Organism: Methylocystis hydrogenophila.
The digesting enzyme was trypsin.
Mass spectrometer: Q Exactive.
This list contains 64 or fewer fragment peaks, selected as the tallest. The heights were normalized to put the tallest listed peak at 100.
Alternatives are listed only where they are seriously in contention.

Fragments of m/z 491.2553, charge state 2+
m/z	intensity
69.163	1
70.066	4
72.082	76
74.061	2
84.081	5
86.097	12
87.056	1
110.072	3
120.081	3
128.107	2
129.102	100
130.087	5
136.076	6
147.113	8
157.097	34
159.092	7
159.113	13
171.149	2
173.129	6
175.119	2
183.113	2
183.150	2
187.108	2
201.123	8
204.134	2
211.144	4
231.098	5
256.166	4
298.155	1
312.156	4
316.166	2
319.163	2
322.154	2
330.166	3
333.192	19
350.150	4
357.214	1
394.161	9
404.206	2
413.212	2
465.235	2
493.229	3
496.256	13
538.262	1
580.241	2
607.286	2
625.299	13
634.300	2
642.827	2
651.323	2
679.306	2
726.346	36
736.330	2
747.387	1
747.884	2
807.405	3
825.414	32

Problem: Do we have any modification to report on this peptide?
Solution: Nope.

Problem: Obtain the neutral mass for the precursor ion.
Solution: Neutral mass: 980.496 Da; formula: (m/z − 1.00728) × 2.

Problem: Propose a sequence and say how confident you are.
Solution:
1. GVVTEYWK [0.99]

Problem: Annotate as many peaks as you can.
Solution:
imm V	72.082
imm T	74.061
imm K-NH3	84.081
a2	129.102
y1-NH3	130.087
imm Y	136.076
y1	147.113
b2	157.097
imm W	159.092
internal-VT-CO	173.129
internal-VT-H2O	183.113
internal-VT	201.123
internal-TE	231.098
b3	256.166
internal-VTE-H2O	312.156
y2-NH3	316.166
internal-YW-CO	322.154
internal-VTE	330.166
y2	333.192
internal-YW	350.150
b4	357.214
internal-TEY	394.161
y6-H2O²⁺	404.206
y6²⁺	413.212
internal-VTEY	493.229
y3	496.256
internal-TEYW	580.241
y4-H2O	607.286
y4	625.299
y5	726.346
y6-H2O	807.405
y6	825.414